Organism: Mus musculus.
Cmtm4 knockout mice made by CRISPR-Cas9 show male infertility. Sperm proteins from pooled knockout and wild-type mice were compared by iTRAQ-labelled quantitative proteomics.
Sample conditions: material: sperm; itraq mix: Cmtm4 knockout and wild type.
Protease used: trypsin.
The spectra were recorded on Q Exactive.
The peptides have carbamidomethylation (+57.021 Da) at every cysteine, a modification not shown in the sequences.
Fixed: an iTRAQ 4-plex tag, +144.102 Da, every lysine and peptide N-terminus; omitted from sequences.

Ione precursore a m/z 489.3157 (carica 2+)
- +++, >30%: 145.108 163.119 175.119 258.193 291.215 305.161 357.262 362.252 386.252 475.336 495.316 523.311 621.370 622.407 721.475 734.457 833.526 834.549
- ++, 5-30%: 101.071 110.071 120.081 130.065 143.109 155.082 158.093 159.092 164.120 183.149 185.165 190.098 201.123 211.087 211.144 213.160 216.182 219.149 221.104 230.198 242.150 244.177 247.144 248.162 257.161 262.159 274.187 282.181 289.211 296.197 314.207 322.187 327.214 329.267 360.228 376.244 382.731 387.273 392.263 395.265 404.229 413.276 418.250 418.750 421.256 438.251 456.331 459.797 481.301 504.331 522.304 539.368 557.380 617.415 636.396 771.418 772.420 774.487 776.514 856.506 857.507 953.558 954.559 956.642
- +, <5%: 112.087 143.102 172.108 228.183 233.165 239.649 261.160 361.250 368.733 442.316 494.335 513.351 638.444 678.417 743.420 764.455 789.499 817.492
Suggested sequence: VLVTVFR
P(correct): 0.99
Competing matches: nothing close
PTMs: only the fixed ones
Chemical formula: C44[13C]3H80N11[15N]O10
Intensity explained: 28%
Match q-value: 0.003
Source protein: Elongator complex protein 1 (Elp1, Q7TT37)
Organism: Mus musculus
Stretches of unproven order: none
Assignments:
112.087 → R-17 immonium
120.081 → F immonium
145.108 → intact tag
158.093 → y1-17
175.119 → y1
216.182 → a1
244.177 → b1
296.197 → internal-LVT-18
305.161 → y2-17
314.207 → internal-LVT
322.187 → y2
329.267 → a2
357.262 → b2
404.229 → y3-17
413.276 → internal-LVTV
421.256 → y3
456.331 → b3
522.304 → y4
539.368 → b4-18
557.380 → b4
621.370 → y5
734.457 → y6